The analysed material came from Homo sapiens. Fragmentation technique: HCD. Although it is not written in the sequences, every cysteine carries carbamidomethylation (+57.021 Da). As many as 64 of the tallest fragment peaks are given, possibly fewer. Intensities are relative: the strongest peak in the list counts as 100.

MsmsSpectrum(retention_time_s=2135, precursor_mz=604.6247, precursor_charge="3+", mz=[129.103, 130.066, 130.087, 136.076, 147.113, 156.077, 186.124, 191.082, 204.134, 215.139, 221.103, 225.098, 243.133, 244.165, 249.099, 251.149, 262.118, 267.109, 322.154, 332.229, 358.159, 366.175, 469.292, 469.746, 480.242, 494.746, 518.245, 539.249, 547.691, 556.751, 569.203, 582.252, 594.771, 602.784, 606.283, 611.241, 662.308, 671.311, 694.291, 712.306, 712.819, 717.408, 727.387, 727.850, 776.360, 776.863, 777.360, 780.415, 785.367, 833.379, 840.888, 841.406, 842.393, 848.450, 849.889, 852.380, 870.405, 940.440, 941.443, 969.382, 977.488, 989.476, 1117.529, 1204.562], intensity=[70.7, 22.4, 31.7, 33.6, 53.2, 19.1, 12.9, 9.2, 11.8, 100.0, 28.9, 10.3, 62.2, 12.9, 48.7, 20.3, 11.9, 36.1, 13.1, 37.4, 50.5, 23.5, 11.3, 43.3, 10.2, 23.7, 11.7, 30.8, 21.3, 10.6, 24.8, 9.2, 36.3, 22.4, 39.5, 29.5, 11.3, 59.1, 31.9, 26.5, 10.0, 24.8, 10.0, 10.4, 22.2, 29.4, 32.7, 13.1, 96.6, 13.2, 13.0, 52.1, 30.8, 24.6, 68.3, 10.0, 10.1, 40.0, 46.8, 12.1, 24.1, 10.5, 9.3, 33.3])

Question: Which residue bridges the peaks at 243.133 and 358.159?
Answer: Between the peaks lies a gap of 115.026, matching aspartate (D), for which the residue mass is 115.027.

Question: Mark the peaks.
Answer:
ion	m/z
y1 +K	147.113
y3 +GK	332.229
y4 +H	469.292
y8 2+	494.746
y9 +E	1117.529
y10 +S	1204.562
y10 2+	602.784
y11 2+ +H	671.311
y12 2+ +L	727.850
y13 2+ +D	785.367
y14 2+ +E	849.889
b2 +LE	243.133
b3 +D	358.159
b14 2+	833.379
y1-H2O	129.103
y1-NH3	130.087
y11-H2O 2+	662.308
y13-H2O 2+	776.360
y14-H2O 2+	840.888
a2	215.139
GK internal	186.124
HS internal	225.098
LH internal	251.149
DLH internal	366.175
y13-H2O 2+ iso1	776.863
y13-H2O 2+ iso2	777.360

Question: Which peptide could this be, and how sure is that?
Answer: LEDLHSEFDEQHGKK (near certain, 99%)

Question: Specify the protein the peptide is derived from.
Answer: Vesicle-trafficking protein SEC22b (SEC22B, O75396), residues 88 to 102.

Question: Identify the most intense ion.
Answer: Peak m/z 215.139 -> a2: the first 2 residues (LE), charge 1+, minus CO.

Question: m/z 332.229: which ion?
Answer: The peak at m/z 332.229 is assigned to y3, which represents the last 3 residues (GKK), charge 1+.

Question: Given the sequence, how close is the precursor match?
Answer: The theoretical m/z is 604.6235, which gives an error of +2.0 ppm.